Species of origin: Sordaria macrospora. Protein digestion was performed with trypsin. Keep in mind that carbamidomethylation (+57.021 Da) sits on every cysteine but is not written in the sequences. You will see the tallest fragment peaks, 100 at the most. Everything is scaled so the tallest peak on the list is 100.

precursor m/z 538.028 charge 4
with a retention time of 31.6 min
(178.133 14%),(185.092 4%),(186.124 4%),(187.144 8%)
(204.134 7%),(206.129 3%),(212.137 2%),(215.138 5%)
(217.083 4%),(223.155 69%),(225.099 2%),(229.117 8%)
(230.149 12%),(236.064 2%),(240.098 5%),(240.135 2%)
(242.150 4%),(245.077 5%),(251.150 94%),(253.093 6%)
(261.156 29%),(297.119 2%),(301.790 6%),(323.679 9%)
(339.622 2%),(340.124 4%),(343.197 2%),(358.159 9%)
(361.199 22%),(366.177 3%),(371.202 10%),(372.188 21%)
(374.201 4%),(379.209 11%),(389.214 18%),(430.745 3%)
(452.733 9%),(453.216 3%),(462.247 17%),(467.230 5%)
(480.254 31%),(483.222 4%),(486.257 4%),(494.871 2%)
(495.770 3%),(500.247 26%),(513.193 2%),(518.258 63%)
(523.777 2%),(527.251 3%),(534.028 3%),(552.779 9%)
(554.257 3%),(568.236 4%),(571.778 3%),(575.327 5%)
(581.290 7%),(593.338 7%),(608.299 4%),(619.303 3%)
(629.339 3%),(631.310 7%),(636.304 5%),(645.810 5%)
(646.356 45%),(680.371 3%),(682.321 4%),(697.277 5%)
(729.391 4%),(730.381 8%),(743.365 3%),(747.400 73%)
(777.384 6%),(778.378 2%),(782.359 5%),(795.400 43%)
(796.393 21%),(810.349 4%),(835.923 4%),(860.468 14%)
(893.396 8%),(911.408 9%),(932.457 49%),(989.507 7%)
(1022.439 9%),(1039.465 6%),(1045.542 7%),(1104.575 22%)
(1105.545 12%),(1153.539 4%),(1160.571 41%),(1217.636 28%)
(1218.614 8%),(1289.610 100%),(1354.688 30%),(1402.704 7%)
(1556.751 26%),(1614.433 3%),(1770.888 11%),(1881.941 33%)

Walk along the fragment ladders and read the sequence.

Given a precursor m/z of 538.028 and a charge of 4+, the neutral mass equals 2148.083 Da.

Beginning at water plus a proton (19.018), read the y ions from the C-terminus:
y2 204.134: +185.116 = possibly G + K
y3 261.156: +57.022 = G
y4 389.214: +128.058 = Q
y5 518.258: +129.044 = E
y6 646.356: +128.098 = K
y7 747.400: +101.044 = T
y 1217.636: +470.236 = a stretch of undetermined residues
y 1354.688: +137.052 = H
y 1556.751: +202.063 = possibly A + M, or D + S
y 1770.888: +214.137 = possibly L/I + T
From the last y ion to the intact peptide (MH+): 378.20 = a stretch of undetermined residues

b series, read from the N-terminus, beginning at a proton (1.007):
b2 251.150: +250.143 = possibly H + L/I
b3 379.209: +128.059 = Q
b4 480.254: +101.045 = T
b5 593.338: +113.084 = L/I
b6 680.371: +87.033 = S
b7 795.400: +115.029 = D
b8 932.457: +137.057 = H
b9 1045.542: +113.085 = L/I
b10 1160.571: +115.029 = D
b11 1289.610: +129.039 = E
b12 1402.704: +113.094 = L/I

Partial sequence: [gap 250.143]QTLSDHLDELTKEQG[gap 185.116]. I and L are not distinguished.

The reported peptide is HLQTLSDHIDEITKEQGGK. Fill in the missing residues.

250.143 Da is HL, whose residues add up to 250.143.
185.116 Da is GK, whose residues add up to 185.116.
Total: 2148.081 Da calculated, 2148.083 Da from the precursor.

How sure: almost certain
Annotated peaks:
mz,ion
204.134,y2
261.156,y3
389.214,y4
518.258,y5
646.356,y6
323.679,y6++
747.400,y7
374.201,y7++
430.745,y8++
552.779,y10++
1217.636,y11
1354.688,y12
1556.751,y14
1770.888,y16
251.150,b2
379.209,b3
480.254,b4
593.338,b5
680.371,b6
795.400,b7
932.457,b8
1045.542,b9
1160.571,b10
1289.610,b11
1402.704,b12
186.124,y2-H2O
371.202,y4-H2O
372.188,y4-NH3
500.247,y5-H2O
729.391,y7-H2O
730.381,y7-NH3
486.257,y9-H2O++
361.199,b3-H2O
462.247,b4-H2O
575.327,b5-H2O
777.384,b7-H2O
778.378,b7-NH3
571.778,b10-H2O++
636.304,b11-H2O++
743.365,b13-H2O++
223.155,a2
187.144,internal TL-CO
212.137,internal TK-H2O
215.138,internal TL
217.083,internal DE-CO
225.099,internal DH-CO
229.117,internal ID
230.149,internal TK
242.150,internal LQ
245.077,internal DE
253.093,internal DH
340.124,internal SDH
343.197,internal LQT
358.159,internal IDE
366.177,internal DHI